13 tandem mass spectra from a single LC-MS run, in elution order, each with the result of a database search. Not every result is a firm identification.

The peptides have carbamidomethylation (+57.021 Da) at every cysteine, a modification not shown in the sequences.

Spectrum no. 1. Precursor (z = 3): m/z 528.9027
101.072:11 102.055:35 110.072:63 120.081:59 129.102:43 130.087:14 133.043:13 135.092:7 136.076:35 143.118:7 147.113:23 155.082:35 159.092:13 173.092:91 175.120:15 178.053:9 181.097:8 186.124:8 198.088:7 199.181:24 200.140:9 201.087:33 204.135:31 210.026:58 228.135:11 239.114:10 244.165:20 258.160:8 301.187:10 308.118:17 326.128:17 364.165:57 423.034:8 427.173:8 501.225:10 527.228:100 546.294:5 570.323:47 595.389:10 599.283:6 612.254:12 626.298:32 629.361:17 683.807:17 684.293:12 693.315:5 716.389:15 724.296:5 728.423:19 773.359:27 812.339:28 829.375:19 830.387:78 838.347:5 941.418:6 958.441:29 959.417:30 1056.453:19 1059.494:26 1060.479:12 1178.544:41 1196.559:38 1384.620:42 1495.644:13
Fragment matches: y(1) (147.113), y(2) (204.135), y(3) (364.165), y(4) (527.228), y(5) (626.298), y(6) (773.359), y(8) (958.441), y(9) (1059.494), y(10) (1196.559), y(12) (1384.620), b(2) (201.087), b(8) (812.339), y(1)-H2O (129.102), y(1)-NH3 (130.087), y(2)-H2O (186.124), y(8)-NH3 (941.418), y(10)-H2O (1178.544), y(12)-H2O^2+ (683.807), y(12)-NH3^2+ (684.293), y(13)-H2O (1495.644), a(2) (173.092), internal HT (239.114), internal GMH (326.128), internal GMHT (427.173), imm. Q (101.072), imm. E (102.055), imm. H (110.072), imm. F (120.081), imm. C(cam) (133.043), imm. Y (136.076)
Peptide: AEGMHTGQFVYCGK
P(correct): 98%
Theoretical neutral mass: 1583.6861 Da | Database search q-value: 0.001 | Measured neutral mass: 1583.686 Da

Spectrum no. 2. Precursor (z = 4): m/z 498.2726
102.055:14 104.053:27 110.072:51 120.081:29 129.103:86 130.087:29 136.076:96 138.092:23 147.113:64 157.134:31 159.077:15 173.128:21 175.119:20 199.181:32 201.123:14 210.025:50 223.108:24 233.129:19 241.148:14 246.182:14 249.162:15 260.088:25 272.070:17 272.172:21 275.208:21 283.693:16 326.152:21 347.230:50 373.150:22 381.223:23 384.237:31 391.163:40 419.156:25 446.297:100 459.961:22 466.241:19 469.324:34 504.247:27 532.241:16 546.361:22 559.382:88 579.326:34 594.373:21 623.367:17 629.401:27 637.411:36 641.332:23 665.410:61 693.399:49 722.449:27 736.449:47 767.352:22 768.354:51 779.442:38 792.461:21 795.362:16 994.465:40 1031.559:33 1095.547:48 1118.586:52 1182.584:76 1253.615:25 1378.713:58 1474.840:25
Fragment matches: y(1) (147.113), y(2) (275.208), y(5) (546.361), y(6) (693.399), y(7) (792.461), y(10) (1095.547), y(11) (1182.584), y(12) (1253.615), b(3) (384.237), b(4)^2+ (249.162), b(5) (594.373), b(6) (665.410), b(7) (736.449), y(1)-H2O (129.103), y(1)-NH3 (130.087), y(6)-CH4SO (629.401), y(10)-CH4SO (1031.559), y(11)-CH4SO (1118.586), a(6) (637.411), internal SGD (260.088), imm. M (104.053)
Peptide: LNRLPAAASGDMVM[+15.9949]ATVKK as its M+1 isotope
P(correct): 98%
Theoretical neutral mass: 1988.0547 Da | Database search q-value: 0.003 | Measured neutral mass: 1989.061 Da (M+1 peak)

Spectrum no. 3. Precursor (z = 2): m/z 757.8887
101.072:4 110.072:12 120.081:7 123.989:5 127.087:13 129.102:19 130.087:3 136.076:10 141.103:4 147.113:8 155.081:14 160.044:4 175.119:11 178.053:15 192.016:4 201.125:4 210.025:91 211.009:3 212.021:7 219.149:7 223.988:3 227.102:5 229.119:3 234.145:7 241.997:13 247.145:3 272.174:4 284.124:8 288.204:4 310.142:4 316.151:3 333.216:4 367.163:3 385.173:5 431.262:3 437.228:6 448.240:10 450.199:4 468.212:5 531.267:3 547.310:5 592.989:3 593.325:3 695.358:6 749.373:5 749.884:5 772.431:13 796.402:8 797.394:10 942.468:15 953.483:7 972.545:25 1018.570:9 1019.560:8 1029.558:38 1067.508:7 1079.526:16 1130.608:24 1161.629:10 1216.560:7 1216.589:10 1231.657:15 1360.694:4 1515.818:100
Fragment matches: y(1) (147.113), y(2) (234.145), y(3) (333.216), y(4) (448.240), y(5) (547.310), y(9) (972.545), y(10) (1029.558), y(11) (1130.608), y(12) (1231.657), y(13) (1360.694), b(2) (155.081), b(3) (284.124), b(4) (385.173), y(1)-H2O (129.102), y(1)-NH3 (130.087), b(4)-H2O (367.163), b(5)-H2O (468.212), a(2) (127.087), p-NH3^2+ (749.373)
Peptide: GPETTGPNTLVDVSK
P(correct): 99%
Theoretical neutral mass: 1513.7624 Da | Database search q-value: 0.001 | Measured neutral mass: 1513.763 Da

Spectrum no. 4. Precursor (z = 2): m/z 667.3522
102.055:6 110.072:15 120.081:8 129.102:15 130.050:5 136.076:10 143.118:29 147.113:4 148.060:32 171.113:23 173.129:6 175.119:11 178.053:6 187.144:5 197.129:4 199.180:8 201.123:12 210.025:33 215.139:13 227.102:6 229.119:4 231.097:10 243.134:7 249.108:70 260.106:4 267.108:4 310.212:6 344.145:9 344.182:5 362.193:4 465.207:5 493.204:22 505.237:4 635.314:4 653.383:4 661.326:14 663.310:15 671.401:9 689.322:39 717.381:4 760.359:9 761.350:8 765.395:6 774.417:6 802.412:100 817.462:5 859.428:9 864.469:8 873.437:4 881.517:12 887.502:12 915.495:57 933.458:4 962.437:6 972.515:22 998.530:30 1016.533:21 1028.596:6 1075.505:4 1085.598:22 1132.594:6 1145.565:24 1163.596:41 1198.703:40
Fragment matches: y(1) (148.060), y(2) (249.108), y(3) (362.193), y(6) (671.401), y(10) (1163.596), b(2) (171.113), b(6) (663.310), b(7) (760.359), b(8) (859.428), b(9) (972.515), b(10) (1085.598), y(1)-H2O (130.050), y(2)-H2O (231.097), y(3)-H2O (344.182), y(6)-H2O (653.383), a(2) (143.118), a(6) (635.314), internal PVI (310.212), internal PEEH (493.204), internal PEEHPV (689.322), imm. E (102.055), imm. H (110.072)
Peptide: VAPEEHPVILTE
P(correct): 50%
Runners-up: VAPEEHPVLLTE [50%]
Measured neutral mass: 1332.690 Da

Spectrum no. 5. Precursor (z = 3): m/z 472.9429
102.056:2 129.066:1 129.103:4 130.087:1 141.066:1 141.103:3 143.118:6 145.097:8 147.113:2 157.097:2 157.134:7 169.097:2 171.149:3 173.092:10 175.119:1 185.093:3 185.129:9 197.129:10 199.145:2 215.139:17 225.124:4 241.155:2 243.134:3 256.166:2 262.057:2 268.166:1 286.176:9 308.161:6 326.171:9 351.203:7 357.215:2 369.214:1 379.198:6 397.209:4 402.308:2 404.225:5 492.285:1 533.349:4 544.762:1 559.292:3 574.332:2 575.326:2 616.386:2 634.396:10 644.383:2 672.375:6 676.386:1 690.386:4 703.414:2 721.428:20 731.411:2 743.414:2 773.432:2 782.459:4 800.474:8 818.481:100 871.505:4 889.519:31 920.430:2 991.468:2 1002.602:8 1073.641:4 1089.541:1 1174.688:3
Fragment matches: y(1) (147.113), y(3) (402.308), y(4) (533.349), y(5) (634.396), y(6) (721.428), y(7) (818.481), y(8) (889.519), y(9) (1002.602), y(10) (1073.641), y(11) (1174.688), y(12)^2+ (644.383), b(2) (243.134), y(1)-H2O (129.103), y(1)-NH3 (130.087), y(5)-H2O (616.386), y(6)-H2O (703.414), y(7)-H2O (800.474), y(8)-H2O (871.505), b(2)-H2O (225.124), b(3)-H2O (326.171), b(4)-H2O (397.209), a(1) (102.056), a(2) (215.139), internal AP-CO (141.103), internal TA-CO (145.097), internal PS-CO (157.097), internal AL-CO (157.134), internal AP (169.097), internal TA (173.092), internal PS (185.093), internal AL (185.129), internal ALA (256.166), internal LTA-H2O (268.166), internal LTA (286.176), internal TALA (357.215), internal LAPS (369.214), internal PSTMK[+14.0157] (559.292), internal PSTMK[+14.0157]I (672.375)
Peptide: ELTALAPSTMK[+14.0157]IK
P(correct): 85%
Runners-up: something else [15%]
Theoretical neutral mass: 1415.8058 Da | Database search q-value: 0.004 | Measured neutral mass: 1415.807 Da

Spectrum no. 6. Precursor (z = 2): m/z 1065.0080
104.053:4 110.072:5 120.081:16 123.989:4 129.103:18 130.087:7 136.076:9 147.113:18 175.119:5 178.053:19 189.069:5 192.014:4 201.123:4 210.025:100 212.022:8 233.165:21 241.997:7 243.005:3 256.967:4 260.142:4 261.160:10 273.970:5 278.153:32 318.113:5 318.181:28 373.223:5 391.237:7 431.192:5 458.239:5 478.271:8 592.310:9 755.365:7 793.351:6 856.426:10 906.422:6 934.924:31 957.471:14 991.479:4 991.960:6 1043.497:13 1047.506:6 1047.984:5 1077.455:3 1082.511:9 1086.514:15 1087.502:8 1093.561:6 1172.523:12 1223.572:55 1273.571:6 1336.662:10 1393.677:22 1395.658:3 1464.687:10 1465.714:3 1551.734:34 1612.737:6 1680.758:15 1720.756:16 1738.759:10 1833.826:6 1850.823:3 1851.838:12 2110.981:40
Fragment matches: y(1) (147.113), y(2) (278.153), y(3) (391.237), y(4) (478.271), y(5) (592.310), y(6) (755.365), y(7) (856.426), y(8) (957.471), y(9) (1086.514), y(10) (1223.572), y(11) (1336.662), y(12) (1393.677), y(13) (1464.687), y(14) (1551.734), y(15) (1680.758), y(17)^2+ (934.924), y(18)^2+ (991.479), b(2) (261.160), b(3) (318.181), b(8) (793.351), b(9) (906.422), b(10) (1043.497), b(11) (1172.523), b(12) (1273.571), b(16) (1738.759), b(17) (1851.838), b(18)^2+ (991.960), y(1)-H2O (129.103), y(1)-NH3 (130.087), y(2)-H2O (260.142), y(3)-H2O (373.223), y(17)-H2O (1850.823), b(16)-H2O (1720.756), b(17)-H2O (1833.826), a(2) (233.165), internal GM (189.069), internal SI (201.123), internal GME (318.113), imm. M (104.053), imm. H (110.072), imm. F (120.081), imm. Y (136.076)
Peptide: FLGMESAGIHETTYNSIMK
P(correct): 99%
Theoretical neutral mass: 2127.9969 Da | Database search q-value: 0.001 | Measured neutral mass: 2128.001 Da

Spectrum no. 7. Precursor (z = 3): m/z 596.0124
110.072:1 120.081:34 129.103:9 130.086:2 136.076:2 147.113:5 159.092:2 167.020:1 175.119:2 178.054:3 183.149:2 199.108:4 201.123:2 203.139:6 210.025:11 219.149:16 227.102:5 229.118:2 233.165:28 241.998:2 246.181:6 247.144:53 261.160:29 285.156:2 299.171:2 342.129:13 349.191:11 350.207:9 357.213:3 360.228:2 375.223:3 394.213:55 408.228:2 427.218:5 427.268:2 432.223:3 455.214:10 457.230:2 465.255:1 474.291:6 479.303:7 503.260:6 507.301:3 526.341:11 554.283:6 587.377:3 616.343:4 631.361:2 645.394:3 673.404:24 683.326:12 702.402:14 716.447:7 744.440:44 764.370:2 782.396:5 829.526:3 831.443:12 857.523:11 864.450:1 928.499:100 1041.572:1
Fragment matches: y(1) (147.113), y(2) (246.181), y(3) (375.223), y(4) (474.291), y(5) (587.377), y(6) (702.402), y(7) (831.443), y(8) (928.499), y(9) (1041.572), b(5) (427.268), b(6) (526.341), b(7) (673.404), b(8) (744.440), b(9) (857.523), y(1)-H2O (129.103), y(1)-NH3 (130.086), y(3)-H2O (357.213), a(8) (716.447), a(9) (829.526), internal PE-CO (199.108), internal DI-CO (201.123), internal VF-CO (219.149), internal PE (227.102), internal DI (229.118), internal VF (247.144), internal GGAV (285.156), internal IGGA (299.171), internal PED (342.129), internal LPED (455.214), internal EDIV (457.230), internal PEDIV (554.283), internal PEDIVE (683.326), imm. F (120.081)
Peptide: KIGGAVFALPEDIVEVK as its M+1 isotope
P(correct): 99%
Theoretical neutral mass: 1784.0084 Da | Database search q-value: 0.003 | Measured neutral mass: 1785.015 Da (M+1 peak)

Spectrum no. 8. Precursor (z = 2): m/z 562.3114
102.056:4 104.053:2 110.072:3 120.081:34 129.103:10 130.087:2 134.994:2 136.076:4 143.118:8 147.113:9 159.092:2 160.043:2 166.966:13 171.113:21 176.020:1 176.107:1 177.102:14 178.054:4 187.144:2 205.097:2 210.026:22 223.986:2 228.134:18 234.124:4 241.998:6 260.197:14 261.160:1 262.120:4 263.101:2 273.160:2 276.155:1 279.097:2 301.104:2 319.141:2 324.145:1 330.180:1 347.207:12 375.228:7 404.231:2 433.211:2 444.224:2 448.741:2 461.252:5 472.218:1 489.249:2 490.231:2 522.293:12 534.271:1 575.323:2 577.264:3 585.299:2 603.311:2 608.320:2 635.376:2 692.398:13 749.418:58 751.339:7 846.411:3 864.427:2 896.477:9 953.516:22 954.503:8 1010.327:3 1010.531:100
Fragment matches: y(1) (147.113), y(2) (260.197), y(3) (375.228), y(4) (522.293), y(5) (635.376), y(6) (692.398), y(7) (749.418), y(9) (953.516), y(10) (1010.531), b(2) (171.113), b(3) (228.134), b(6) (489.249), b(9) (864.427), y(1)-H2O (129.103), y(1)-NH3 (130.087), b(9)-H2O (846.411), a(2) (143.118), a(6) (461.252), internal GF-CO (177.102), internal GF (205.097), internal LF (261.160), internal GGF (262.120), internal FD (263.101), internal GGFG (319.141), internal GLFD (433.211), imm. F (120.081)
Peptide: IGGFGGLFDLK
P(correct): 99%
Theoretical neutral mass: 1122.6073 Da | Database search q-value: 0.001 | Measured neutral mass: 1122.608 Da

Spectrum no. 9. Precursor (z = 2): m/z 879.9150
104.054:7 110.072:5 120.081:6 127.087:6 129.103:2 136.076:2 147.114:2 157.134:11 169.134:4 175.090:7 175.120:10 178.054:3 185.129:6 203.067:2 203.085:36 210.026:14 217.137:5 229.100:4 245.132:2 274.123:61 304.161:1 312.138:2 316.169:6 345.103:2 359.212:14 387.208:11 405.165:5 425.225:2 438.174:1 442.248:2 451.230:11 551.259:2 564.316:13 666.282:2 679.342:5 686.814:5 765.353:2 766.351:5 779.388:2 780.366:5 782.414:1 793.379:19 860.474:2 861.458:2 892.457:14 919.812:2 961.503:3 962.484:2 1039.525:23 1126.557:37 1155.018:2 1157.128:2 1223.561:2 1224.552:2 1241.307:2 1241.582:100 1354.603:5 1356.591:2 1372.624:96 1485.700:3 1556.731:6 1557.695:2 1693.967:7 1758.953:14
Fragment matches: y(1) (175.120), y(2) (304.161), y(3) (451.230), y(4) (564.316), y(5) (679.342), y(6) (793.379), y(7) (892.457), y(8) (1039.525), y(9) (1126.557), y(10) (1241.582), y(11) (1372.624), y(11)^2+ (686.814), y(12) (1485.700), y(13) (1556.731), b(2) (203.085), b(3) (274.123), b(4) (387.208), y(10)-H2O (1223.561), y(10)-NH3 (1224.552), y(11)-H2O (1354.603), a(2) (175.090), a(4) (359.212), internal AI-CO (157.134), internal AI (185.129), internal N[+0.9840]S (203.067), internal IM-CO (217.137), internal IM (245.132), internal MAI (316.169), imm. M (104.054), imm. F (120.081)
Peptide: AMAIMN[+0.9840]SFVNDIFER
P(correct): 99%
Theoretical neutral mass: 1757.8117 Da | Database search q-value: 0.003 | Measured neutral mass: 1757.815 Da

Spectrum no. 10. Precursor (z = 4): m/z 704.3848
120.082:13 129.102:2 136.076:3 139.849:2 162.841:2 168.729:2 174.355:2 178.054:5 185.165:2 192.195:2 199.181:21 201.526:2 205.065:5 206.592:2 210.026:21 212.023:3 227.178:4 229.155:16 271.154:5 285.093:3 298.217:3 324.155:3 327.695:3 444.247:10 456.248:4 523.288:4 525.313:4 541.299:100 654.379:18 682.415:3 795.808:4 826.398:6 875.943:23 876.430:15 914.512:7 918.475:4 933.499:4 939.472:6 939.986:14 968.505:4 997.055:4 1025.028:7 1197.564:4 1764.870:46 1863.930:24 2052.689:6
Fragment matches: -
Peptide: unassigned
Measured neutral mass: 2813.510 Da

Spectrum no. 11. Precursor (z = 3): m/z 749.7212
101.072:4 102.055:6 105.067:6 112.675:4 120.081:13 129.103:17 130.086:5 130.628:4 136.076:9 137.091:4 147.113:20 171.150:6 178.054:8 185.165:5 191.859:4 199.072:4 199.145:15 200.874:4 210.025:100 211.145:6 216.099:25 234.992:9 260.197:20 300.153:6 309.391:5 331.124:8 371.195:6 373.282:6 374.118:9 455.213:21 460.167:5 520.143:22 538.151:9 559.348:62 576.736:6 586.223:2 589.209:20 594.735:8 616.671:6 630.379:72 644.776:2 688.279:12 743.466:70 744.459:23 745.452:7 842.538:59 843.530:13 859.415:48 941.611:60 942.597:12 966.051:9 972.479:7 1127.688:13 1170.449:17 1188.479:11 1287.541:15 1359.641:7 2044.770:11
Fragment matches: y(1) (147.113), y(2) (260.197), y(3) (373.282), y(5) (559.348), y(6) (630.379), y(7) (743.466), y(8) (842.538), y(9) (941.611), y(11) (1127.688), b(2) (216.099), b(3) (331.124), b(4) (460.167), b(5) (589.209), b(6) (688.279), y(1)-H2O (129.103), y(1)-NH3 (130.086), b(2)-NH3 (199.072), b(12)-H2O (1188.479), b(13)-H2O (1287.541), internal VV-CO (171.150), internal VV (199.145), internal LAGE (371.195), internal DEE (374.118), imm. Q (101.072), imm. E (102.055)
Peptide: SQDEEVGDGTTSVVVLAGELLK as its M+1 isotope
P(correct): 99%
Theoretical neutral mass: 2245.1325 Da | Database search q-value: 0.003 | Measured neutral mass: 2246.142 Da (M+1 peak)

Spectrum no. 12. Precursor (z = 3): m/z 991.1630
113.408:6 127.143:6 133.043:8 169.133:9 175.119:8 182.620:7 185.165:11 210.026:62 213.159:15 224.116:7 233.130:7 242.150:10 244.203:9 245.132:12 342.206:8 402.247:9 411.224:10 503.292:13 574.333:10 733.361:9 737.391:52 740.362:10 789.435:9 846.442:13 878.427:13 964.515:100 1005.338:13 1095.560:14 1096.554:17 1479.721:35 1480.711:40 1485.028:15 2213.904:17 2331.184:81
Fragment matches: y(1) (175.119), y(3) (402.247), y(4) (503.292), y(5) (574.333), y(6) (737.391), y(9) (964.515), y(10) (1095.560), y(14) (1479.721), y(14)^2+ (740.362), a(2) (233.130), imm. C(cam) (133.043), y(10) isotope (1096.554), y(14) isotope (1480.711)
Peptide: LM[+15.9949]EPVYLVEIQCPESAMGGIYATLNR as its M+1 isotope
P(correct): 60%
Runners-up: LMEPVYLVEIQCPESAM[+15.9949]GGIYATLNR as its M+1 isotope [20%]; something else [20%]
Measured neutral mass: 2970.467 Da (M+1 peak)

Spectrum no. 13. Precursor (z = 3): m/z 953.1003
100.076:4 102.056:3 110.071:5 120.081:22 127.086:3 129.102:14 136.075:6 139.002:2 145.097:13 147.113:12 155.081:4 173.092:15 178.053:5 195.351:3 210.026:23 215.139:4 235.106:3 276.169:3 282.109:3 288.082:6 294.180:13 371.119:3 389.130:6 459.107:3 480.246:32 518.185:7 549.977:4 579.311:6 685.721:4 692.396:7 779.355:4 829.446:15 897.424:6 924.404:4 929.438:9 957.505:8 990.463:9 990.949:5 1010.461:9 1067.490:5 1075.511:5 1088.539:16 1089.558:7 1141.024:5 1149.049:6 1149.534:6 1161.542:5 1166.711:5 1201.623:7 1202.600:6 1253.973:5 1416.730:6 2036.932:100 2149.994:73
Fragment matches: y(1) (147.113), y(2) (294.180), y(4) (480.246), y(5) (579.311), y(6) (692.396), y(7) (829.446), y(8) (957.505), y(9) (1088.539), y(10) (1201.623), y(12) (1416.730), y(15)^2+ (897.424), y(17)^2+ (990.463), y(18) (2036.932), y(19) (2149.994), y(19)^2+ (1075.511), y(20)^2+ (1149.049), b(2) (173.092), y(1)-H2O (129.102), y(2)-H2O (276.169), y(18)-NH3^2+ (1010.461), b(2)-H2O (155.081), a(2) (145.097), internal TL (215.139), internal N[+0.9840]GD (288.082), internal TN[+0.9840]GD (389.130), imm. E (102.056), imm. H (110.071), imm. F (120.081)
Peptide: ATN[+0.9840]GDTFLGGEDFDNTLMQHLVGEFK
P(correct): 90%
Theoretical neutral mass: 2856.2912 Da | Measured neutral mass: 2856.279 Da

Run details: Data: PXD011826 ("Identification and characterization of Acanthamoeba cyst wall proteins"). Sample from Acanthamoeba castellanii str. Neff. Conditions of this sample: strain: Neff; material: purified mature cyst walls. Proteins were digested with trypsin.